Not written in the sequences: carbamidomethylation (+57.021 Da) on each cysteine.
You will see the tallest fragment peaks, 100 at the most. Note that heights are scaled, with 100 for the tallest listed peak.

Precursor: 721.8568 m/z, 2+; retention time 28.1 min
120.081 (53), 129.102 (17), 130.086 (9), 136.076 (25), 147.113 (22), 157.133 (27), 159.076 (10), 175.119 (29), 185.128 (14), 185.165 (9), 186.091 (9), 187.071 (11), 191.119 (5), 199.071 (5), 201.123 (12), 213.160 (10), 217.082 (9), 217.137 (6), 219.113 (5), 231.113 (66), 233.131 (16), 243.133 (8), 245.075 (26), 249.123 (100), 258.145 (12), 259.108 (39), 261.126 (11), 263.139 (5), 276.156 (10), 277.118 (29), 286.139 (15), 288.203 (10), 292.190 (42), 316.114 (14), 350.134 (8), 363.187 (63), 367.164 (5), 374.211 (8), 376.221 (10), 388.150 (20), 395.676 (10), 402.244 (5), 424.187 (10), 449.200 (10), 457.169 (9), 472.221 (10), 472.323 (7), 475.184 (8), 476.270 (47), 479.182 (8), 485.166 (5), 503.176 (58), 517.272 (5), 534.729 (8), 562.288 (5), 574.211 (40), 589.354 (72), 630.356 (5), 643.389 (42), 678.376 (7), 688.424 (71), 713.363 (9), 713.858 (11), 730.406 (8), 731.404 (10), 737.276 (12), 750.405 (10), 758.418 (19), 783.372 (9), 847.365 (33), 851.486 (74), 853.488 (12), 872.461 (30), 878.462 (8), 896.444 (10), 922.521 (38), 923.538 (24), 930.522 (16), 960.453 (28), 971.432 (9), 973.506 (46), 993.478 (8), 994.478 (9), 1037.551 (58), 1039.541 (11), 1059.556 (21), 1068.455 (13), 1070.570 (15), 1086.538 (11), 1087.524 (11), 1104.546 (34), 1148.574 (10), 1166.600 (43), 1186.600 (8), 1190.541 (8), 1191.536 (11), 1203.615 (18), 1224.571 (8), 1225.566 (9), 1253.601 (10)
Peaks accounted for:
147.113  y1
276.156  y2
363.187  y3
476.270  y4
589.354  y5
688.424  y6
851.486  y7
922.521  y8
1037.551  y9
1166.600  y10
277.118  b2
129.102  y1-H2O
130.086  y1-NH3
258.145  y2-H2O
1148.574  y10-H2O
259.108  b2-H2O
388.150  b3-H2O
503.176  b4-H2O
574.211  b5-H2O
737.276  b6-H2O
249.123  a2
159.076  DA-CO internal
185.165  VL-CO internal
187.071  DA internal
199.071  SE-H2O internal
201.123  LS internal
213.160  VL internal
217.082  SE internal
245.075  Q(deam)D internal
263.139  YV internal
316.114  Q(deam)DA internal
350.134  DAY internal
376.221  YVL internal
449.200  DAYV internal
120.081  immonium F
136.076  immonium Y
Leading candidate: EFQ(deam)DAYVLLSEK 99%
Formula: C66H99N13O23
Monoisotopic mass: 1441.6977 Da
Mass error: +0.9 ppm
Source protein: 60 kDa heat shock protein, mitochondrial (HSPD1, P10809)
Residues: 238-249
Protein's organism: Homo sapiens
Residues whose order the peaks leave open: E1-F2

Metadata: The sample derives from Homo sapiens. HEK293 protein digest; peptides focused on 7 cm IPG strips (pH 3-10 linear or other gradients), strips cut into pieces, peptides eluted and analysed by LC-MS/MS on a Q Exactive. Experimental condition: run type: fraction series; strain: HEK293; material: cells; fraction: 05. Fragmentation: HCD.